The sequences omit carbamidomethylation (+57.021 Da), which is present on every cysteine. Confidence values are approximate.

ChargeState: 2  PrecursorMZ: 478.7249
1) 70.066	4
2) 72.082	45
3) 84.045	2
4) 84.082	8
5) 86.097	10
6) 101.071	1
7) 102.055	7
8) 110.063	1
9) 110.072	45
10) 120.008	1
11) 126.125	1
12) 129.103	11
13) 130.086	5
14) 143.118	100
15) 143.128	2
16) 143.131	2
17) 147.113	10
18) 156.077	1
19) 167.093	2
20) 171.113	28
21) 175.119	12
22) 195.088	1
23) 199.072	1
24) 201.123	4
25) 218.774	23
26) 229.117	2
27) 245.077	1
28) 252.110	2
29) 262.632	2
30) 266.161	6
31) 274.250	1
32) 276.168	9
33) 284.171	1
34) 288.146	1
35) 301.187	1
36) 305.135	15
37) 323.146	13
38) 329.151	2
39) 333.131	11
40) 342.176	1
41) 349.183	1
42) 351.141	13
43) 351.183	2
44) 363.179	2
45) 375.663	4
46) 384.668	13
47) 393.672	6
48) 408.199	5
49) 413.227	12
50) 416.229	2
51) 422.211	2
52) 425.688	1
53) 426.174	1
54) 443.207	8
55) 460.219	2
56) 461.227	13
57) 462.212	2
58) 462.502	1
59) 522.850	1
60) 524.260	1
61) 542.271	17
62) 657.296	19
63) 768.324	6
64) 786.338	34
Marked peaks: 175.119 y1; 276.168 y2; 413.227 y3; 542.271 y4; 657.296 y5; 329.151 y5²⁺; 786.338 y6; 393.672 y6²⁺; 443.207 y7²⁺; 171.113 b2; 524.260 y4-H2O; 262.632 y4-H2O²⁺; 768.324 y6-H2O; 384.668 y6-H2O²⁺; 143.118 a2; 201.123 VE-CO internal; 229.117 VE internal; 245.077 ED internal; 72.082 V immonium; 84.045 E-H2O immonium; 102.055 E immonium; 110.072 H immonium
Best match: AVEDEHTR (prob. 0.99)
Molecular formula: C38H61N13O16 | Calculated mass: 955.4359 Da | Matched intensity: 66% | Cleavages seen: 7 of 7 | Source protein: Rhea, isoform B (rhea, Q9VSL8) | Protein positions: 2143-2150 | Organism: Drosophila melanogaster | Measured neutral mass: 955.435 Da | Stretches of unproven order: none

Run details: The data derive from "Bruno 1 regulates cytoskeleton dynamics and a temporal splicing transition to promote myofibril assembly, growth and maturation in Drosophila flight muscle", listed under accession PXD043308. Material from Drosophila melanogaster was analysed. Sample conditions: material: flight muscle. Cleavage enzyme: trypsin. Instrument = Q Exactive HF; fragmentation = HCD.